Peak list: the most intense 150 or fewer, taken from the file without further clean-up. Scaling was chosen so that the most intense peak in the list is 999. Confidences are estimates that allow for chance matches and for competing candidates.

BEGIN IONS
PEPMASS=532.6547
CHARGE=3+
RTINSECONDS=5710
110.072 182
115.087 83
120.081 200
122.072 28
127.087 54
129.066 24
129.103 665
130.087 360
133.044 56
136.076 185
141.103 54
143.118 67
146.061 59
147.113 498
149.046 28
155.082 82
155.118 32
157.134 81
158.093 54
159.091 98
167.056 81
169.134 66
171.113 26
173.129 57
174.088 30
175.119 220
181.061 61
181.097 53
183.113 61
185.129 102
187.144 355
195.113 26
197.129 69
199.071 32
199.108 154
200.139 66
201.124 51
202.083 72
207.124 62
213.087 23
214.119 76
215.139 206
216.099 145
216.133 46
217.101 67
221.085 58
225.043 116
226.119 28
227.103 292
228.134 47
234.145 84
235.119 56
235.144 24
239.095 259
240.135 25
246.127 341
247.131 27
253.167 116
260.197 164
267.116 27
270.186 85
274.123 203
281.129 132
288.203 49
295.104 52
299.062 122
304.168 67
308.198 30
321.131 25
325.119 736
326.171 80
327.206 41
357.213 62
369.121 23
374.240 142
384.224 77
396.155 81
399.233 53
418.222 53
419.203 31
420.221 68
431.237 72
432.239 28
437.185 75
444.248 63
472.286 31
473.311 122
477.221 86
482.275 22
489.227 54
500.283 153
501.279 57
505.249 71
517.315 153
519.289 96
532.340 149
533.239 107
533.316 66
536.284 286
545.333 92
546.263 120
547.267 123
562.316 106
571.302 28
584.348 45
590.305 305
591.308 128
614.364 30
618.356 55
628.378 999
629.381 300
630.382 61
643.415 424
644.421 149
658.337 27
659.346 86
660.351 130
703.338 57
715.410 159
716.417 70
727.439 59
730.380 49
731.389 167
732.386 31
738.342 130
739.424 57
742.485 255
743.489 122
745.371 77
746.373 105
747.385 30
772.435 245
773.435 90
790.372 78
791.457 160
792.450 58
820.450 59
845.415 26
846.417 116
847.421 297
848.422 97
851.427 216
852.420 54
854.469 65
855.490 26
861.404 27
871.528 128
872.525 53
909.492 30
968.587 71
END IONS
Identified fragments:
ion	m/z
y1 +K	147.113
y2 +I	260.197
y3 +N	374.240
y4 +V	473.311
y6 +GL	643.415
y7 +V	742.485
y8 +E	871.528
y9 +P	968.587
b3 +LRE	399.233
b4 +T	500.283
b5 +K	628.378
b7 +PE	854.469
y1-H2O	129.103
y1-NH3	130.087
y3-NH3	357.213
b2-NH3	253.167
b2-NH3++	127.087
b4-H2O	482.275
a4	472.286
int(PEV)	326.171
int(GLVN)	384.224
b5 13C	629.381
b5 13C2	630.382
y6 13C	644.421
y7 13C	743.489
y8 13C	872.525
First choice: LRETKPEVGLVNIK - almost certain
Molecular formula: C71H126N20O21 | Calculated monoisotopic mass: 1594.9406 Da | Error: +1.0 ppm | Share of listed intensity explained: 31% | Backbone bonds with an ion: 10 of 13 | From protein: Unconventional myosin-IXa (MYO9A, B2RTY4) | Position in protein: 1166-1179 | Observed mass: 1594.942 Da

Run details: Taxonomy: Homo sapiens. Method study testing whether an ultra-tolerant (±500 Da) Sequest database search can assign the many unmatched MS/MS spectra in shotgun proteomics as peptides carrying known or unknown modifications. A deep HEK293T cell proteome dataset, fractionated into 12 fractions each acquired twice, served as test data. Sample details: strain: HEK293T; material: cells; method: Q Exactive, data-dependent MS/MS. Proteins were digested with trypsin. These are HCD spectra.